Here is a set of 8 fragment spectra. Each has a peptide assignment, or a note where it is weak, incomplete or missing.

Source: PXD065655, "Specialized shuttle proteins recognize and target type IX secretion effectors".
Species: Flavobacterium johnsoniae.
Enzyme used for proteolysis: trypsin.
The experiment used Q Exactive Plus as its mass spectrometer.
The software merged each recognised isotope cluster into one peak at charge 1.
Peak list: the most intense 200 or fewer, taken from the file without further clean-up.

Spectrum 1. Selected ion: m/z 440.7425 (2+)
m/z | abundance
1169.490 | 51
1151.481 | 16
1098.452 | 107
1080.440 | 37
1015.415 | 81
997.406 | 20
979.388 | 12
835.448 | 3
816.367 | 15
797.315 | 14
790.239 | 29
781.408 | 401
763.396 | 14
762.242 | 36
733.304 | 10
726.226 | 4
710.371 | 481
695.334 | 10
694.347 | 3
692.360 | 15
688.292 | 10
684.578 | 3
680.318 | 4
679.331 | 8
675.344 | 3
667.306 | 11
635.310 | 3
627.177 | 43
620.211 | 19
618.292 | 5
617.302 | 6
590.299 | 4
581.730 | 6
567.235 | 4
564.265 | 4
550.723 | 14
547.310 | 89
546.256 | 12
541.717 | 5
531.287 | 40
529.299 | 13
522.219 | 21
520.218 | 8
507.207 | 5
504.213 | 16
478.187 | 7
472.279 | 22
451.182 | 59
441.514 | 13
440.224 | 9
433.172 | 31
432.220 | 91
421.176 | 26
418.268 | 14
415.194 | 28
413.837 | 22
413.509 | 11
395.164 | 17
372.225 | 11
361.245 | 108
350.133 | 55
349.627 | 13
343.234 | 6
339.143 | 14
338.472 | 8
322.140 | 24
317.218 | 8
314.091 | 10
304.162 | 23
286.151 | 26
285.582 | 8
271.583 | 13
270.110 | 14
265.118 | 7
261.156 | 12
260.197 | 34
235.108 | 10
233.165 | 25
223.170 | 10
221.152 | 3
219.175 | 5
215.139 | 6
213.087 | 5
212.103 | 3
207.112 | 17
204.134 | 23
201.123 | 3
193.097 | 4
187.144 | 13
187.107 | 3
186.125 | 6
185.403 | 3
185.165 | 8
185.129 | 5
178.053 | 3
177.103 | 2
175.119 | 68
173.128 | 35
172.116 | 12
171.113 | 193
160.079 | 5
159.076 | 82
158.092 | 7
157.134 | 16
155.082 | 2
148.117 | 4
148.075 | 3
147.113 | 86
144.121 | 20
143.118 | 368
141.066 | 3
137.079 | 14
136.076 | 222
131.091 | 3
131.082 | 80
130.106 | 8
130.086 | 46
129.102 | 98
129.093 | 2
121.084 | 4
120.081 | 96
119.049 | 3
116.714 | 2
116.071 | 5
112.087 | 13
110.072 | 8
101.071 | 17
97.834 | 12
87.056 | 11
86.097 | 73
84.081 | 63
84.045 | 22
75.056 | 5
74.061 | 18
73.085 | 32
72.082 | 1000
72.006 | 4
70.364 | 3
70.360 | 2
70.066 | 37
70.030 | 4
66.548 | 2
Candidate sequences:
#1 VAYE(+57.02)TLK | 0.75
#2 none of these | 0.25
Observed mass: 879.470 Da
Explained peaks: 72.082 = immonium V; 73.085 = immonium V 13C; 74.061 = immonium T; 84.081 = immonium K-NH3; 86.097 = immonium L/I; 129.102 = y1-H2O; 130.086 = y1-NH3; 130.106 = y1-H2O 13C; 131.091 = y1-NH3 13C; 136.076 = immonium Y; 137.079 = immonium Y 13C; 143.118 = a2; 144.121 = a2 13C; 147.113 = y1; 148.117 = y1 13C; 171.113 = b2; 172.116 = b2 13C; 187.144 = internal TL-CO; 207.112 = internal AY-CO; 215.139 = internal TL; 235.108 = internal AY; 260.197 = y2; 322.140 = internal YE(+57.02)-CO; 343.234 = y3-H2O; 350.133 = internal YE(+57.02); 361.245 = y3; 433.172 = internal YE(+57.02)T-H2O; 451.182 = internal YE(+57.02)T; 522.219 = internal AYE(+57.02)T; 529.299 = y4-H2O; 547.310 = y4; 564.265 = internal YE(+57.02)TL; 692.360 = y5-H2O; 710.371 = y5; 763.396 = y6-H2O; 781.408 = y6

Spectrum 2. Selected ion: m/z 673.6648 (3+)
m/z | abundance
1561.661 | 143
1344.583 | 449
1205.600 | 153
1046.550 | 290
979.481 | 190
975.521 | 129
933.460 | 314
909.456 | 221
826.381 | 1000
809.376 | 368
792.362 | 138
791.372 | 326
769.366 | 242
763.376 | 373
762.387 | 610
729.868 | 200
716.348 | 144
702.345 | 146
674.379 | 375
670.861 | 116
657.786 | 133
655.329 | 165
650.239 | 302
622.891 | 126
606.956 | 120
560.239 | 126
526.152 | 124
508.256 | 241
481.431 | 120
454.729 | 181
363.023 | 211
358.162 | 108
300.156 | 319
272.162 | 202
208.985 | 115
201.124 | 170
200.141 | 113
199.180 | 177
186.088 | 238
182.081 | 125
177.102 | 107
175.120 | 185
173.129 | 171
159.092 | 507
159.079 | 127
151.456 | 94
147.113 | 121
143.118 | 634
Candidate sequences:
#1 DHDQISIVANVGNFSM(+15.99)VR with an M+1 precursor | 0.90
Intensity explained: 32%
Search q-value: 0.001
Observed mass: 2017.973 Da (M+1 peak)
Explained peaks: 175.120 = y1; 454.729 = b8++; 508.256 = y4; 655.329 = y5; 762.387 = y7-CH4SO; 769.366 = y6; 791.372 = b7-H2O; 792.362 = b7-NH3; 809.376 = b7; 826.381 = y7; 979.481 = b9

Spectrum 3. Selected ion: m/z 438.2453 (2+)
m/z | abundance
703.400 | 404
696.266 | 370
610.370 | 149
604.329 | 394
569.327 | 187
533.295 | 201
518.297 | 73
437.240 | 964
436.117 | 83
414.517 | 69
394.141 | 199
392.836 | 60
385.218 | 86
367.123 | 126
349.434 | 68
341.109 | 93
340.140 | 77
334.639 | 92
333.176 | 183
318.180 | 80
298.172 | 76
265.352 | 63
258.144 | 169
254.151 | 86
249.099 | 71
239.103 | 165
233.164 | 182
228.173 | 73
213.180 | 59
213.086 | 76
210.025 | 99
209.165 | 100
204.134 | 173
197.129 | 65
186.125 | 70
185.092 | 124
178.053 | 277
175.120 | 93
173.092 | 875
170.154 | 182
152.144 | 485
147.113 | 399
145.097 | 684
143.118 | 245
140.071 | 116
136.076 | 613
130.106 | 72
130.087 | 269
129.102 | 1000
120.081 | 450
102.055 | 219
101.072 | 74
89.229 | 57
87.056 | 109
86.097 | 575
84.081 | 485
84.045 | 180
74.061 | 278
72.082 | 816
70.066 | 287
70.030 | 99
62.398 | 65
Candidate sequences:
#1 TAVASIE(+57.02)K | 0.75
#2 none of these | 0.25
Observed mass: 874.476 Da
Explained peaks: 72.082 = immonium V; 74.061 = a1; 84.081 = immonium K-NH3; 86.097 = immonium L/I; 129.102 = y1-H2O; 130.087 = y1-NH3; 130.106 = y1-H2O 13C; 145.097 = a2; 147.113 = y1; 173.092 = b2; 254.151 = b3-H2O; 258.144 = y4-H2O++; 333.176 = y2; 533.295 = y4; 604.329 = y5; 703.400 = y6

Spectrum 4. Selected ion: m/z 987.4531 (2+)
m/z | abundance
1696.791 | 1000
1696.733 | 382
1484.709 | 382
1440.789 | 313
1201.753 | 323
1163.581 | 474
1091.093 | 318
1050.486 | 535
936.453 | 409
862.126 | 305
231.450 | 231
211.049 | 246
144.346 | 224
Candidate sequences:
#1 YNPDTGYLNGE(+57.02)QYNIR | 0.35
#2 none of these | 0.65
Observed mass: 1972.892 Da
Explained peaks: 936.453 = y7; 1050.486 = y8; 1163.581 = y9; 1484.709 = y12; 1696.791 = y14

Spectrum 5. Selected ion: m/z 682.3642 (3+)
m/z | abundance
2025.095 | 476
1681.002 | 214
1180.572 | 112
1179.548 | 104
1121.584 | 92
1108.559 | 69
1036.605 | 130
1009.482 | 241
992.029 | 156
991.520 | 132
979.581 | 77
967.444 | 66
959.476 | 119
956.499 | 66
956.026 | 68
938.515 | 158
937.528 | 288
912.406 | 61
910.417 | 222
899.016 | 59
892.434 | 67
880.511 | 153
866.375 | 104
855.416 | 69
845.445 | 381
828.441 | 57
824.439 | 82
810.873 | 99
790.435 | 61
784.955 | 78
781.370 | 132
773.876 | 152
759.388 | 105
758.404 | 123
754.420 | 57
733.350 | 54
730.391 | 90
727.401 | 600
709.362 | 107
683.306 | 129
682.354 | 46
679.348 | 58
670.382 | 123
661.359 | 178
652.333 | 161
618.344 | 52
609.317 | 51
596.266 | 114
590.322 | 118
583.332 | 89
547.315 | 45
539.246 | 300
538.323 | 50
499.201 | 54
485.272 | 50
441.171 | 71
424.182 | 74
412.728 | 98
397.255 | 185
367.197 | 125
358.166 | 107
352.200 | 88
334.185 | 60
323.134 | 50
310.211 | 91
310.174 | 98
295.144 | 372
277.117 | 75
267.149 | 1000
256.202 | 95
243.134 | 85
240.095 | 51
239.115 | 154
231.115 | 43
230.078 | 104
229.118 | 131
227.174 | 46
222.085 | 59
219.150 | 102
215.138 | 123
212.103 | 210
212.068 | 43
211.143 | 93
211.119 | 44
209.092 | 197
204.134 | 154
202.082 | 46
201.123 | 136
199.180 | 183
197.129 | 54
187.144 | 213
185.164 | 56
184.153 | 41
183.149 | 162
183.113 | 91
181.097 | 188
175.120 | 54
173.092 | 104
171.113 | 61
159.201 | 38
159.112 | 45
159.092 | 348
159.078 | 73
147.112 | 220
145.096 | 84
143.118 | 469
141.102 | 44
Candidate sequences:
#1 KAVE(+57.02)LEPLVVEELGDYGK | 0.60
#2 (+57.02)-KAVELEPLVVEELGDYGK | 0.05
#3 none of these | 0.35
Observed mass: 2044.071 Da
Explained peaks, assuming the first: 141.102 = b3-H2O++; 147.112 = y1; 183.113 = b2-NH3; 204.134 = y2; 310.211 = internal PLV; 367.197 = y3; 412.728 = b7++; 485.272 = b4; 538.323 = internal PLVVE; 539.246 = y5; 652.333 = y6; 727.401 = b6; 781.370 = y7; 824.439 = b7; 910.417 = y8; 937.528 = b8; 1009.482 = y9; 1036.605 = b9; 1108.559 = y10

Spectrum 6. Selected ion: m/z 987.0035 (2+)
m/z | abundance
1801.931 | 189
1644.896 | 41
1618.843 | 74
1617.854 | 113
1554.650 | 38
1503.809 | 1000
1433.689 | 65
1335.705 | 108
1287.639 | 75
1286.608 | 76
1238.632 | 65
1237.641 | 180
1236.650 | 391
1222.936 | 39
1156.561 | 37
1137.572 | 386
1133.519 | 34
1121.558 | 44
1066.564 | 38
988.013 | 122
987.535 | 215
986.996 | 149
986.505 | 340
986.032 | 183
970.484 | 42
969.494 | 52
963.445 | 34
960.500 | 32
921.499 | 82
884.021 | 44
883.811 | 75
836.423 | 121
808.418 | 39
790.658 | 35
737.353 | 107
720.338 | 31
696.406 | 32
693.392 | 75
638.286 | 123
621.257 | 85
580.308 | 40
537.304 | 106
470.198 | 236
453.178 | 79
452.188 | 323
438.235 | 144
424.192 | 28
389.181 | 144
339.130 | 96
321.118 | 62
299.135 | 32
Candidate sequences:
#1 (+57.02)-NPSNPAVVSEIDGVVSFGK | 0.85
#2 none of these | 0.15
Intensity explained: 64%
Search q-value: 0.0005
Organism: Flavobacterium johnsoniae
Observed mass: 1971.992 Da
Explained peaks: 299.135 = internal PSN; 339.130 = b3-NH3; 438.235 = y4; 452.188 = b4-H2O; 453.178 = b4-NH3; 470.198 = b4; 537.304 = y5; 621.257 = b6-NH3; 638.286 = b6; 693.392 = y7; 720.338 = b7-NH3; 737.353 = b7; 808.418 = y8; 836.423 = b8; 921.499 = y9; 986.996 = prec++; 1137.572 = y11; 1236.650 = y12; 1335.705 = y13; 1503.809 = y15; 1617.854 = y16; 1801.931 = y18

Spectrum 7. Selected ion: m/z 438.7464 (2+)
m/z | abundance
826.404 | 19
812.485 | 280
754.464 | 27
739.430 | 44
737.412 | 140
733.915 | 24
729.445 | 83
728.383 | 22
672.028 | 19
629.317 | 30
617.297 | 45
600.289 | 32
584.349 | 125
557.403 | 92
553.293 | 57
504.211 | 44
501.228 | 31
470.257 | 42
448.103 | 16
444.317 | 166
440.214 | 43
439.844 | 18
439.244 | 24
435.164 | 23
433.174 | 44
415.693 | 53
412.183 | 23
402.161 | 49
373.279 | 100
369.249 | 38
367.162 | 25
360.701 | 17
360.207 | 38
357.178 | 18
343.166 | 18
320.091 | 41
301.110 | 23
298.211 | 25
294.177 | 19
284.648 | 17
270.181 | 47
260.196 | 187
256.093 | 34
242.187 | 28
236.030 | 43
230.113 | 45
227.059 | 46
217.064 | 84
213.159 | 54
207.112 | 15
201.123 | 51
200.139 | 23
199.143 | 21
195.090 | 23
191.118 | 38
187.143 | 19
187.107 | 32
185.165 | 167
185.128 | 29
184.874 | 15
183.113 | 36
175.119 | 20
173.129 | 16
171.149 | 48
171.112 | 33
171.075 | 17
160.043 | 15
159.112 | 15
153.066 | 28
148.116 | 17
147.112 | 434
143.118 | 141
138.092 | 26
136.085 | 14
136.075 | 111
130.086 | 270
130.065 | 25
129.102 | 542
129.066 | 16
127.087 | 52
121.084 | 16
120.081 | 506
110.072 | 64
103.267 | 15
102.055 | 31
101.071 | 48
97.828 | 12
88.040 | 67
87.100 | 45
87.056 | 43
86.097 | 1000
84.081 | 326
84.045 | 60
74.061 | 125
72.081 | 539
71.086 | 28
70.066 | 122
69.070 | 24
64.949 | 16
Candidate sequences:
#1 M(+15.99)D(+57.02)IALLK | 0.65
#2 (+57.02)-M(+15.99)DIALLK | 0.05
#3 none of these | 0.30
Observed mass: 875.478 Da
Explained peaks, assuming the first: 84.081 = immonium K-NH3; 86.097 = immonium L/I; 87.100 = immonium L/I 13C; 129.102 = y1-H2O; 130.086 = y1-NH3; 147.112 = y1; 148.116 = y1 13C; 242.187 = y2-H2O; 256.093 = b2-CH4SO; 260.196 = y2; 298.211 = internal IAL; 320.091 = b2; 357.178 = internal D(+57.02)IA; 373.279 = y3; 433.174 = b3; 440.214 = b4-CH4SO; 444.317 = y4; 470.257 = internal D(+57.02)IAL; 504.211 = b4; 553.293 = b5-CH4SO; 557.403 = y5; 617.297 = b5; 729.445 = y6

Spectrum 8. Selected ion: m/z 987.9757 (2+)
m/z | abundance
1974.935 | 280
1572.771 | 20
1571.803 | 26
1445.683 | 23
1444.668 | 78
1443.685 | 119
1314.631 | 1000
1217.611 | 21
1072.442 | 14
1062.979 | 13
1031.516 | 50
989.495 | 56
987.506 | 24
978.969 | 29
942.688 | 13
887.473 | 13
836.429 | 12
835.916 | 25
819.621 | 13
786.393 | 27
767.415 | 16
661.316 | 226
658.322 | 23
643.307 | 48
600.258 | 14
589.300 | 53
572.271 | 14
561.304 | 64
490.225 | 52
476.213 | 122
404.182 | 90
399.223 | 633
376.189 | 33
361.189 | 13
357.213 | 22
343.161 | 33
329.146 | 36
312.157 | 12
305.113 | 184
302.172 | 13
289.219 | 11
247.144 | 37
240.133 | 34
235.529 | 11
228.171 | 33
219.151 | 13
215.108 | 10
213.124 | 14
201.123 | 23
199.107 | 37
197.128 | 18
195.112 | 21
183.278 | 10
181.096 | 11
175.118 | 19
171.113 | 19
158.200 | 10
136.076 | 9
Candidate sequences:
#1 (+27.99)-FEVKEPGEGSTAYTYIR | 0.35
#2 none of these | 0.65
Observed mass: 1973.937 Da
Explained peaks: 136.076 = immonium Y; 175.118 = y1; 228.171 = internal VK; 305.113 = b2; 357.213 = internal EVK; 376.189 = a3; 404.182 = b3; 572.271 = y10-NH3++; 643.307 = b5-H2O; 661.316 = b5; 786.393 = y14++; 835.916 = y15++; 887.473 = y7; 978.969 = prec-H2O++; 1031.516 = y9; 1314.631 = y12; 1443.685 = y13; 1974.935 = prec